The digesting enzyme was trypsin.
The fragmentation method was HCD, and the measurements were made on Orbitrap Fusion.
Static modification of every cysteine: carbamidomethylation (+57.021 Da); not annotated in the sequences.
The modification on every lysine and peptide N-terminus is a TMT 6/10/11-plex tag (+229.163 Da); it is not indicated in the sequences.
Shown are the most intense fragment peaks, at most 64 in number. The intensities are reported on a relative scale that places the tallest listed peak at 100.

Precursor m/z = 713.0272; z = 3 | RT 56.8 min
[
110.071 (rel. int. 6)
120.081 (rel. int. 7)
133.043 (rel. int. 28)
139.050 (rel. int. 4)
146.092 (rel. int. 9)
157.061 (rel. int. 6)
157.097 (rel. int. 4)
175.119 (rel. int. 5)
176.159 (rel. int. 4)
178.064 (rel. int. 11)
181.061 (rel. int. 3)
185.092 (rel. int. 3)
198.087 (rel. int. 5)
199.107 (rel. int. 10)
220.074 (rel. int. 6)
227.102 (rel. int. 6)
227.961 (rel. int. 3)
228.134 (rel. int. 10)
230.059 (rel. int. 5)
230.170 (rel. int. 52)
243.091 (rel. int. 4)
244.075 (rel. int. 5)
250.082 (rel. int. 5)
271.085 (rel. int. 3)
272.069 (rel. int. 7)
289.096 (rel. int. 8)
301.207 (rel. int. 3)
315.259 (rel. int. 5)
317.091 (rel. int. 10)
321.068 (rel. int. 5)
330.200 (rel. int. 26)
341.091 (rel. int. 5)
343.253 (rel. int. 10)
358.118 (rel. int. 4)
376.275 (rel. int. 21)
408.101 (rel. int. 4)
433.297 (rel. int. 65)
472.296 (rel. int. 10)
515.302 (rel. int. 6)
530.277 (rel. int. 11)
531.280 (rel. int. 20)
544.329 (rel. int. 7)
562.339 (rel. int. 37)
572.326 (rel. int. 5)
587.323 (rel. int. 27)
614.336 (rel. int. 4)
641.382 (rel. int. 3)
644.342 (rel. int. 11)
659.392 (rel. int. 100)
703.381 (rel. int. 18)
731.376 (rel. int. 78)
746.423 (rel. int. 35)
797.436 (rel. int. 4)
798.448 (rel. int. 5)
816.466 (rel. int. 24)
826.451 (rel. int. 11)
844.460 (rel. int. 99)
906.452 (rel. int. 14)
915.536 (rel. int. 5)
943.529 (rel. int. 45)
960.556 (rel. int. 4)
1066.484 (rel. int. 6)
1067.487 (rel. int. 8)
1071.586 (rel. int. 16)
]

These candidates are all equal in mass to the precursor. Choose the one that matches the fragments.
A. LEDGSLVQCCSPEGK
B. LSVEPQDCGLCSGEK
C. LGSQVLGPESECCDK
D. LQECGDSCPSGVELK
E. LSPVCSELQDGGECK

Candidate A.

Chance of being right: 0.99
Annotation: 133.04 [Imm-C(cam)]; 157.10 [int(SP-CO)]; 185.09 [int(SP)]; 199.11 [int(PE-CO)]; 227.10 [int(PE)]; 228.13 [int(VQ)]; 230.17 [cleaved tag]; 289.10 [int(QC)]; 315.26 [a1]; 321.07 [int(CC)]; 330.20 [y4++]; 343.25 [b1]; 376.28 [y1]; 408.10 [int(CCS)]; 433.30 [y2]; 472.30 [b2]; 544.33 [y3-H2O]; 562.34 [y3]; 587.32 [b3]; 641.38 [y4-H2O]; 644.34 [b4]; 659.39 [y4]; 703.38 [a5]; 731.38 [b5]; 746.42 [y5]; 816.47 [a6]; 826.45 [b6-H2O]; 844.46 [b6]; 906.45 [y6]; 915.54 [a7]; 943.53 [b7]; 1066.48 [y7]; 1071.59 [b8]